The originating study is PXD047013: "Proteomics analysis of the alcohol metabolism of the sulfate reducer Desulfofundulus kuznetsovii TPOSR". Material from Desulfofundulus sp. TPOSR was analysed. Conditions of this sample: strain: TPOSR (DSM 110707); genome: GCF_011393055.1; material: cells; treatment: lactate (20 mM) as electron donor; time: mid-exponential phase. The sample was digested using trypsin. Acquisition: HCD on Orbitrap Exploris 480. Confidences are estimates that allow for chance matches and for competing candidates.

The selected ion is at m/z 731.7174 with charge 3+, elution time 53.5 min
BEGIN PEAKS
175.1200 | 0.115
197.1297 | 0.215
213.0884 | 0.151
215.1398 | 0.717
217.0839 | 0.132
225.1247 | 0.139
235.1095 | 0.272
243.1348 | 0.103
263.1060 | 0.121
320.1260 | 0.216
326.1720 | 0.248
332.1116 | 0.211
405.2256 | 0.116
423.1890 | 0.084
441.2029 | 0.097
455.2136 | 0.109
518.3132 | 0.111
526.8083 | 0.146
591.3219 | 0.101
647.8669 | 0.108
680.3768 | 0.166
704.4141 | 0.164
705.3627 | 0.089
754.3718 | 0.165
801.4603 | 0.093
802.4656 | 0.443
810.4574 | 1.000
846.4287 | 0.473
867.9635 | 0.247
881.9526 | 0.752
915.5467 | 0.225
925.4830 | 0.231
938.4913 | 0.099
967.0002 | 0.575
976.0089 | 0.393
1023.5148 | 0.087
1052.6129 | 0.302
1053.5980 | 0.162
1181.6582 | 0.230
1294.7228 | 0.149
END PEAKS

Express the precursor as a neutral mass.
The neutral mass is 2192.130 Da, from (m/z − 1.00728) × 3.

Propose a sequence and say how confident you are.
ELTDDPDILEHIANVLMVR
Reliability: firm, 99%

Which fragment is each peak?
175.1200 is y1; 405.2256 is y3; 518.3132 is y4; 802.4656 is y7; 915.5467 is y8; 1052.6129 is y9; 526.8083 is y9²⁺; 1181.6582 is y10; 591.3219 is y10²⁺; 1294.7228 is y11; 647.8669 is y11²⁺; 704.4141 is y12²⁺; 810.4574 is y14²⁺; 867.9635 is y15²⁺; 925.4830 is y16²⁺; 976.0089 is y17²⁺; 243.1348 is b2; 801.4603 is y14-H2O²⁺; 967.0002 is y17-H2O²⁺; 225.1247 is b2-H2O; 326.1720 is b3-H2O; 441.2029 is b4-H2O; 215.1398 is a2; 213.0884 is DP internal; 217.0839 is TD internal; 332.1116 is TDD internal; 705.3627 is PDILEH internal

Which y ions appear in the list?
y1, y3, y4, y7, y8, y9, y10, y11, y12, y14, y15, y16 and y17.

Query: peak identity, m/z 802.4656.
m/z 802.4656 corresponds to y7, i.e. the last 7 residues (ANVLMVR), charge 1+.